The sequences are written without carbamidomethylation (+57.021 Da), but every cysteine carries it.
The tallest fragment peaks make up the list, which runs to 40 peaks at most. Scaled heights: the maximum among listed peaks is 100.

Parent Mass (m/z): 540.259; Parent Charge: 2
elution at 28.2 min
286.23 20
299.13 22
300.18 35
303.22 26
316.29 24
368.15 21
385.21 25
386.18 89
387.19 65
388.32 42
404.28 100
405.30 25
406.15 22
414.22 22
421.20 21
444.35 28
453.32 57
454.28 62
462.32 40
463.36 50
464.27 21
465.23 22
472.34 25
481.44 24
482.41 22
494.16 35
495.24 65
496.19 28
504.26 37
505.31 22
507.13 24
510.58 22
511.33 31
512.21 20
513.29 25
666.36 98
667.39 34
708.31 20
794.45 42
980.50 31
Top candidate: VGEQFDTGAR (0.99)
PTMs: none | Molecular formula: C45H70N14O17 | Theoretical neutral mass: 1078.5043 Da | Share of listed intensity explained: 30% | Source protein: CS domain-containing protein (TCDM_10116, V5BCV7) | Species: Trypanosoma cruzi | Order not fixed by the main ion series: F5-D6, G8-R10
Fragment matches: y4 at 404.28 | y6 at 666.36 | y7 at 794.45 | y8^2 at 462.32 | y6 iso1 at 667.39 | y9 at 980.50 | y3 at 303.22 | y4 iso1 at 405.30 | b4 at 414.22 | b3 at 286.23

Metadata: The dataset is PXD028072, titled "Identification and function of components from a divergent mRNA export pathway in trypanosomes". The analysed material came from Trypanosoma cruzi Dm28c. Affinity-purified proteins were run into 4–12% NuPAGE gel, silver-stained, excised and digested in-gel with trypsin; peptides were analysed by nano LC-MS/MS on C18 with an Orbitrap (data-dependent CID). The digestion used trypsin. The measurements were made on LTQ Orbitrap XL ETD. Fragment tolerance: 0.5 m/z.